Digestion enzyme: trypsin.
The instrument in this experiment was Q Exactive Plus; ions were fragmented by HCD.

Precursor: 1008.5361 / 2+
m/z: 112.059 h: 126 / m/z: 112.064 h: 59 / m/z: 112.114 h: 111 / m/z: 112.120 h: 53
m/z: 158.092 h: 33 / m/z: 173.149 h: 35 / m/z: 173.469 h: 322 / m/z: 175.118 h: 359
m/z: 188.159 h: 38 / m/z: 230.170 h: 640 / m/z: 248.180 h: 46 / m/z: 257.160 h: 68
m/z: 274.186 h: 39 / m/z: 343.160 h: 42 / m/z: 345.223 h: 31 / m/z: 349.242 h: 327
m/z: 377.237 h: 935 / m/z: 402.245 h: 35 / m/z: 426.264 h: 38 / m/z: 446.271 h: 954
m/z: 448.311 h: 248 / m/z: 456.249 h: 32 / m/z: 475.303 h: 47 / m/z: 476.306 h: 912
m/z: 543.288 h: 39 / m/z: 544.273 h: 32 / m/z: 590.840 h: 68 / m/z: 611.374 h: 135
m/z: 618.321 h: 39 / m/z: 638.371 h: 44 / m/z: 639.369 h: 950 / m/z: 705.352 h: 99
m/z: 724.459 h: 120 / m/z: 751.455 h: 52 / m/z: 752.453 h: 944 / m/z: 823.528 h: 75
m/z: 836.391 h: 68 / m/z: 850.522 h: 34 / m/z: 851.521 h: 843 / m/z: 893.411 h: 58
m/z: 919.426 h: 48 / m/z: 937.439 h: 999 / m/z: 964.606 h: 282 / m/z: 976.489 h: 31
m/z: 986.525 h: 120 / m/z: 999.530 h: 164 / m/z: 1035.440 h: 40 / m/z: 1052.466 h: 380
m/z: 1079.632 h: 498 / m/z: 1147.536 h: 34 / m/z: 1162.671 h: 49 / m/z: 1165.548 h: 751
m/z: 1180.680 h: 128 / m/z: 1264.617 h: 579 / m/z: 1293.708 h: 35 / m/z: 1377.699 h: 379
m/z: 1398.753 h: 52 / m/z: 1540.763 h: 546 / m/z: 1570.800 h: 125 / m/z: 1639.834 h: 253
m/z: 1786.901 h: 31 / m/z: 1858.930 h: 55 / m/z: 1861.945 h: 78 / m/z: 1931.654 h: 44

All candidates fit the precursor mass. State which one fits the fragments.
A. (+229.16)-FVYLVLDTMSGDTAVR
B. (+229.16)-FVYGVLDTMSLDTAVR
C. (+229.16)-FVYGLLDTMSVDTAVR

The answer is A.

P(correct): 99%
Peak labels:
158.092	y1-NH3
175.118	y1
230.170	whole tag
257.160	y2-NH3
274.186	y2
345.223	y3
349.242	a1
377.237	b1
446.271	y4
448.311	a2
476.306	b2
543.288	y5-H2O
544.273	y5-NH3
611.374	a3
618.321	y6
639.369	b3
705.352	y7
724.459	a4
752.453	b4
823.528	a5
836.391	y8
851.521	b5
919.426	y9-H2O
937.439	y9
964.606	b6
999.530	p-H2O++
1035.440	y10-NH3
1052.466	y10
1079.632	b7
1147.536	y11-H2O
1162.671	b8-H2O
1165.548	y11
1180.680	b8
1264.617	y12
1293.708	b9-H2O
1377.699	y13
1398.753	b10
1540.763	y14
1570.800	b12
1639.834	y15